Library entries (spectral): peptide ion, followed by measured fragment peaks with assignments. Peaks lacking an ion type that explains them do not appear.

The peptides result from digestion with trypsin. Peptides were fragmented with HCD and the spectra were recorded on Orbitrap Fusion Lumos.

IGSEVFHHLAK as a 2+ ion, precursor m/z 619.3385
<pre>
110.07 30.8 = Imm-H
129.10 60.5 = y1-18
130.09 28.9 = y1-17
143.12 15.8 = a2
147.11 57.2 = y1
171.11 47.6 = b2
200.14 46.5 = y2-18
217.08 25.9 = int. SE
218.15 55.5 = y2
251.15 26.9 = int. HL
256.09 22.1 = int. GSE-18
258.15 26.9 = b3
274.10 20.8 = int. GSE
275.13 17.0 = int. HH
331.23 24.2 = y3
369.18 22.4 = b4-18
373.17 20.0 = int. GSEV
387.19 22.2 = b4
422.19 20.7 = int. FHH
468.30 67.2 = y4
525.28 14.5 = y9-18^2+
534.29 36.4 = y9^2+
553.79 21.9 = y10-18^2+
562.80 100.0 = y10^2+
605.35 61.3 = y5
610.33 30.1 = precursor-18^2+
752.42 96.3 = y6
770.38 18.2 = b7
851.49 52.9 = y7
879.45 17.4 = a8
907.44 54.8 = b8
980.53 24.3 = y8
1020.53 18.1 = b9
1067.57 34.3 = y9
1091.56 20.9 = b10
1124.59 96.4 = y10
</pre>
Conf.: 0.99